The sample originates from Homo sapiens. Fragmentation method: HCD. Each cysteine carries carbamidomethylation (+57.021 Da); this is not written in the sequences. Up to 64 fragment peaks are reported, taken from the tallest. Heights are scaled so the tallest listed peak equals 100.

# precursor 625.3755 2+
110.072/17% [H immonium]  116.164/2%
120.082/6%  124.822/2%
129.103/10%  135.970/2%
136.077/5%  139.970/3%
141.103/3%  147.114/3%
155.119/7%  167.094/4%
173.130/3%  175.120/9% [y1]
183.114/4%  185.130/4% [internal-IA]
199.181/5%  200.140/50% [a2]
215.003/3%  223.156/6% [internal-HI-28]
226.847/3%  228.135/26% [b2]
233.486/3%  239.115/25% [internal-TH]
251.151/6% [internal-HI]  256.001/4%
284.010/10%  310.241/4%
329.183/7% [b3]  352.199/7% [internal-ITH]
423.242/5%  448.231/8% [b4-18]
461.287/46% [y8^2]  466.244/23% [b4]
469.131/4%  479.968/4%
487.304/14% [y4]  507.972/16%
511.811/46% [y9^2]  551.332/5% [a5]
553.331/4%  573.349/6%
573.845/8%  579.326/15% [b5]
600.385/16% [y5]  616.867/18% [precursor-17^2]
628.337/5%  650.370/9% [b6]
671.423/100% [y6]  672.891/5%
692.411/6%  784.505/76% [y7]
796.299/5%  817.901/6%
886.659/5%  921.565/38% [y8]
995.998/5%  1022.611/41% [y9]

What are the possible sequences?
NITHIAIQALR
Confidence: very strong, 99%
Not ruled out: none